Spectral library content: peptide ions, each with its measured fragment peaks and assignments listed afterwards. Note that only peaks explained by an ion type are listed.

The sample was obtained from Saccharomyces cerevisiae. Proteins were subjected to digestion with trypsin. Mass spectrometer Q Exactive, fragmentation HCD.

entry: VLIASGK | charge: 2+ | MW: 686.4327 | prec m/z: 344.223
#Product m/z,Intensity [%],Annotation
72.08,69,V immonium
84.08,13,K-NH3 immonium
86.10,100,L/I immonium
129.10,15,y1-H2O
130.09,7,y1-NH3
147.11,18,y1
157.13,3,internal IA-CO
185.13,4,internal IA
185.16,55,a2
186.12,4,y2-H2O
199.18,6,internal LI-CO
204.13,11,y2
213.16,17,b2
227.17,3,internal LI
291.17,20,y3
362.20,17,y4
475.29,25,y5
588.37,6,y6
Estimated confidence: 99%

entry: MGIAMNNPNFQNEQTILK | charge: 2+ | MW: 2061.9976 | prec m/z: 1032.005
#Product m/z,Intensity [%],Annotation
147.11,11,y1
189.07,7,b2
212.10,11,internal NP
260.20,14,y2
302.15,16,b3
345.20,9,a4
373.19,15,b4
474.33,11,y4
487.22,10,internal PNFQ
602.39,8,y5
715.28,13,b7-NH3
732.31,10,b7
845.47,12,y7
1331.69,100,y11
1559.76,15,y13
Estimated confidence: 99%